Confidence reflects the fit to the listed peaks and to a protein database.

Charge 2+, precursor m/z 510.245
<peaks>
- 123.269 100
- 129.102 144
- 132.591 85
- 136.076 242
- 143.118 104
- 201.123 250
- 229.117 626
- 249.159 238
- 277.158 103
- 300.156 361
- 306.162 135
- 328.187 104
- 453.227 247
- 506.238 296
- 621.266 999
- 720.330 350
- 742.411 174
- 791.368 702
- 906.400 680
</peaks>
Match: IDAVDAEMR, 99%
Elemental formula: C41H70N12O16S | Calculated mass: 1018.4753 Da | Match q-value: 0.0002 | Protein: Chorismate mutase (CPZ25_016560, A0A4P9CD71) | Organism: Eubacterium maltosivorans | Precursor neutral mass: 1018.475 Da
Explained peaks: a2 201.123 | b2 229.117 | b3 300.156 | y2 306.162 | y4 506.238 | y5 621.266 | y6 720.330 | y7 791.368 | y8 906.400

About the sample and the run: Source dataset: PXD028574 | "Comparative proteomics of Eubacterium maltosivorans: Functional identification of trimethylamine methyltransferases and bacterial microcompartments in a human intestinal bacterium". Taxonomy: Eubacterium maltosivorans. The sample: material: cells; medium: basal medium with 2.5 g/L peptone and 2.5 g/L yeast extract; time: late exponential phase. The protease here was trypsin. The fragmentation method was HCD, and the measurements were made on Orbitrap Exploris 480.